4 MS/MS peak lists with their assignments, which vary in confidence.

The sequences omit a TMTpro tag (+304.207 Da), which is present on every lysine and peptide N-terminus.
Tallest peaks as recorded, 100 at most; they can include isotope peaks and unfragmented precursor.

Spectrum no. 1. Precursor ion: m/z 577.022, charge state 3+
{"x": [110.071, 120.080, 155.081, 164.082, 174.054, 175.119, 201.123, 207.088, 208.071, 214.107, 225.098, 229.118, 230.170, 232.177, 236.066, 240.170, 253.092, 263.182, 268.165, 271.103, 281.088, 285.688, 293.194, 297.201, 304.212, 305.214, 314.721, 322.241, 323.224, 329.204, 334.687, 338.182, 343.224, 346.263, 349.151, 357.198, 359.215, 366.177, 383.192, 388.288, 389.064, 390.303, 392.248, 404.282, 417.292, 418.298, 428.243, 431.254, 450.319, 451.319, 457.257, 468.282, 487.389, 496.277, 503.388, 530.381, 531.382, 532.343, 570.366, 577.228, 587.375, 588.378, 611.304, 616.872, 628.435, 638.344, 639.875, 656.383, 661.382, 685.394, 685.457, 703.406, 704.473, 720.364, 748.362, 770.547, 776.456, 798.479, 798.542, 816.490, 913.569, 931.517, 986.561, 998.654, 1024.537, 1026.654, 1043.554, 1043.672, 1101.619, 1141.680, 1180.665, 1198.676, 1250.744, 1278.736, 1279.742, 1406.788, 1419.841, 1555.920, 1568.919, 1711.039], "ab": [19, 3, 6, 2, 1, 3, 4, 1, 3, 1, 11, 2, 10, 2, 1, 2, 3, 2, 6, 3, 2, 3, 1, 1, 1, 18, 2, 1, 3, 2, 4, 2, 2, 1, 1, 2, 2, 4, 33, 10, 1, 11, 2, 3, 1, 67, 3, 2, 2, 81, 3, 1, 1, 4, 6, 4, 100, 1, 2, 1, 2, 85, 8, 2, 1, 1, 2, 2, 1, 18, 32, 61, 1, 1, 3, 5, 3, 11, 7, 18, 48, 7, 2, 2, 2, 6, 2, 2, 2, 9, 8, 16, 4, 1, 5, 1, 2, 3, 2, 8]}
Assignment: LLPGLDLN(+0.98)HK
Confidence: 99%
Next best: n/a
Mods: deamidation on N8 | Molecular formula: C67[13C]14H135N15[15N]4O21 | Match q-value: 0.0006
Matched peaks: 110.071 immonium H; 155.081 internal-PG; 201.123 internal-LD-28; 225.098 internal-N(+0.98)H-28; 229.118 internal-LD; 253.092 internal-N(+0.98)H; 268.165 internal-LPG; 305.214 whole tag; 366.177 internal-LN(+0.98)H; 383.192 internal-PGLD; 390.303 a1; 418.298 b1; 451.319 y1; 457.257 y5-18^2; 496.277 internal-PGLDL; 503.388 a2; 531.382 b2; 570.366 y2-18; 588.378 y2; 611.304 internal-PGLDLN(+0.98); 628.435 b3; 639.875 b9^2; 656.383 y9^2; 685.394 y3-18; 685.457 b4; 703.406 y3; 770.547 a5; 798.479 y4-18; 798.542 b5; 816.490 y4; 913.569 b6; 931.517 y5; 998.654 a7; 1026.654 b7; 1101.619 y7; 1141.680 b8; 1180.665 y8-18; 1198.676 y8; 1250.744 a9; 1278.736 b9

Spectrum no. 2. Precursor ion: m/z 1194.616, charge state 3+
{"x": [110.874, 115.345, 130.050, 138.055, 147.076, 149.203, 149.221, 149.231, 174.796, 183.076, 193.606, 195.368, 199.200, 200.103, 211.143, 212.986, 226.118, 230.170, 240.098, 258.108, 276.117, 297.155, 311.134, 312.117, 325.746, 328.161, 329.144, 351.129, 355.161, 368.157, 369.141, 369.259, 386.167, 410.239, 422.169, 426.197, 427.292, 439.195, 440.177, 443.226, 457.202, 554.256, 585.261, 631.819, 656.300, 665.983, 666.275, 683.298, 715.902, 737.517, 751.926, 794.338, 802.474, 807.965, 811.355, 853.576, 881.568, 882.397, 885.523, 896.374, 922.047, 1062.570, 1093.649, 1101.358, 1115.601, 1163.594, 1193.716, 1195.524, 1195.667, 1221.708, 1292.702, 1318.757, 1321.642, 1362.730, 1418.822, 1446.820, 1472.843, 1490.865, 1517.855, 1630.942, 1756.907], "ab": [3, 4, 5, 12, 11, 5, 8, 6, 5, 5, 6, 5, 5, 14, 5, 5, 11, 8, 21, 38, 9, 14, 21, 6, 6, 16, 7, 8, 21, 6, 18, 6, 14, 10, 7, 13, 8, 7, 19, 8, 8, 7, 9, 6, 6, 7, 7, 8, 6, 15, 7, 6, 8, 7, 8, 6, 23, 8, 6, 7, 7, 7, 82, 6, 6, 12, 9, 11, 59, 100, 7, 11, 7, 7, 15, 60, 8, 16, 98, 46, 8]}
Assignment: KGSPDQPQALPLPEQAQEQAQEQAQEQ
Confidence: 90%
Next best: n/a
Mods: only the fixed ones | Molecular formula: C140[13C]14H247N39[15N]4O54 | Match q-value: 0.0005 | Peptide ends: one end was not made by the enzyme
Matched peaks: 147.076 y1; 200.103 internal-QA; 211.143 internal-LP; 226.118 internal-QP; 258.108 y2-18; 276.117 y2; 297.155 internal-PQA; 311.134 internal-EQA-18; 328.161 internal-QAQ; 329.144 internal-EQA; 355.161 internal-PEQ; 369.259 b1^2; 386.167 y3-18; 410.239 internal-PQAL; 426.197 internal-PEQA; 457.202 y4-18; 554.256 internal-PEQAQ; 585.261 y5-18; 683.298 internal-PEQAQE; 737.517 b1; 853.576 a3; 881.568 b3; 1093.649 b5; 1193.716 a6; 1221.708 b6; 1318.757 b7; 1418.822 a8; 1446.820 b8; 1517.855 b9; 1630.942 b10

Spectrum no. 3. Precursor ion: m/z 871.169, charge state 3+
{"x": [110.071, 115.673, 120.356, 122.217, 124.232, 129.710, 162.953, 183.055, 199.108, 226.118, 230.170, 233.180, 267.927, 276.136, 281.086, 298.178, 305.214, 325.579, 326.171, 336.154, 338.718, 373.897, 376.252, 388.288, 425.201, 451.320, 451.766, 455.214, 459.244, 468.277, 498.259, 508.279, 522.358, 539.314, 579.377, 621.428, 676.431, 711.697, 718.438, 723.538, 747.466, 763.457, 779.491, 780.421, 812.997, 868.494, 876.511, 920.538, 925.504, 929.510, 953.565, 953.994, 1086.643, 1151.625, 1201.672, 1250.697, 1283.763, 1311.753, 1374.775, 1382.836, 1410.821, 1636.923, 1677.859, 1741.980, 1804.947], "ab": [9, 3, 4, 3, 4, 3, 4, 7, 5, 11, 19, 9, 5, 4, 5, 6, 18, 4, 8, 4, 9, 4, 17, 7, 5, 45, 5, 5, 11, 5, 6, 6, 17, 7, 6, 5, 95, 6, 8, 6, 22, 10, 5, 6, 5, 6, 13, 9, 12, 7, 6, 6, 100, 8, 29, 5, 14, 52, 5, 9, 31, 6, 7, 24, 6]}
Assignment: AYKDPQVPEVEAPQK
Confidence: 99%
Next best: n/a
Mods: only the fixed ones | Molecular formula: C100[13C]21H194N22[15N]6O34 | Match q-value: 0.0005 | Peptide ends: one end was not made by the enzyme
Matched peaks: 226.118 internal-PQ; 305.214 whole tag; 326.171 internal-VPE; 338.718 y3^2; 376.252 b1; 451.320 y1; 455.214 internal-PEVE; 539.314 b2; 579.377 y2; 676.431 y3; 747.466 y4; 868.494 b10^2; 876.511 y5; 1086.643 b4; 1201.672 y8; 1283.763 a6; 1311.753 b6; 1382.836 a7; 1410.821 b7; 1636.923 b9

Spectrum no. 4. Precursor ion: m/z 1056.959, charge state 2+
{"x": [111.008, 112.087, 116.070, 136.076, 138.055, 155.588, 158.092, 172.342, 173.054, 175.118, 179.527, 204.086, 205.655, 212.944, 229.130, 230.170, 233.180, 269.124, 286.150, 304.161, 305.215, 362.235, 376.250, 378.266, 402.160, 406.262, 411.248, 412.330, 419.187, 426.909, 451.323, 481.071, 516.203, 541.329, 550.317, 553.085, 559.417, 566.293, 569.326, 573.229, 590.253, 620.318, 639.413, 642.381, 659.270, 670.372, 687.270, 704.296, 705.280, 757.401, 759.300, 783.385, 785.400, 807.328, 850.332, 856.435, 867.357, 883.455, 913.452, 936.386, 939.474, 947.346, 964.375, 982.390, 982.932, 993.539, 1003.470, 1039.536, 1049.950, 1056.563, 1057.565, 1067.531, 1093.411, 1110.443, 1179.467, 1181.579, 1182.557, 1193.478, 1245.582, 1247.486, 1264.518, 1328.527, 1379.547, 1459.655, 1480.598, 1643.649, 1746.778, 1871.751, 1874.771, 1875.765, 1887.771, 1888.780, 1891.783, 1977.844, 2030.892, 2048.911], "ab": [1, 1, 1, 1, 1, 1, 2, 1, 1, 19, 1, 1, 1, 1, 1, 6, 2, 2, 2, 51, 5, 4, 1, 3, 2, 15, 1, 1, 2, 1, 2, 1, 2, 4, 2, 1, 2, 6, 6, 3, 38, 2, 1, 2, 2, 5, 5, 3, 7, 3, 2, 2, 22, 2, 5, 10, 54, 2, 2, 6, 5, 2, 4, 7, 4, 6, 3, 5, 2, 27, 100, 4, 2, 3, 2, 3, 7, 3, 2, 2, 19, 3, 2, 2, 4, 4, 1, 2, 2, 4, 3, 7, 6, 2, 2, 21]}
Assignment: TYTDAM(+15.99)QN(+0.98)YNGNDER
Confidence: 60%
Next best: TYTDAM(+15.99)QNYN(+0.98)GNDER - 40%
Matched peaks, assuming the first: 112.087 immonium R-17; 136.076 immonium Y; 158.092 y1-17; 175.118 y1; 286.150 y2-18; 304.161 y2; 305.215 whole tag; 378.266 a1; 402.160 y3-17; 406.262 b1; 419.187 y3; 516.203 y4-17; 541.329 a2; 569.326 b2; 573.229 y5-17; 590.253 y5; 642.381 a3; 670.372 b3; 687.270 y6-17; 704.296 y6; 757.401 a4; 785.400 b4; 850.332 y7-17; 856.435 b5; 867.357 y7; 939.474 b6-64; 964.375 y8-18; 982.390 y8; 1003.470 b6; 1067.531 b7-64; 1093.411 y9-17; 1110.443 y9; 1182.557 b8-64; 1193.478 y10-64; 1264.518 y11-64; 1328.527 y11; 1379.547 y12-64; 1459.655 b10-64; 1480.598 y13-64; 1643.649 y14-64

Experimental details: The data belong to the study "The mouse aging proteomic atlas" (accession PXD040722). The material is from Mus musculus. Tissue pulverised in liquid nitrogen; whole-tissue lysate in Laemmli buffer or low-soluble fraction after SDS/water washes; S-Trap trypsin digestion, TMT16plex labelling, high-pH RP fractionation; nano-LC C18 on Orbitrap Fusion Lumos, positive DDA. enzyme=trypsin. Source instrument: Orbitrap Fusion Lumos.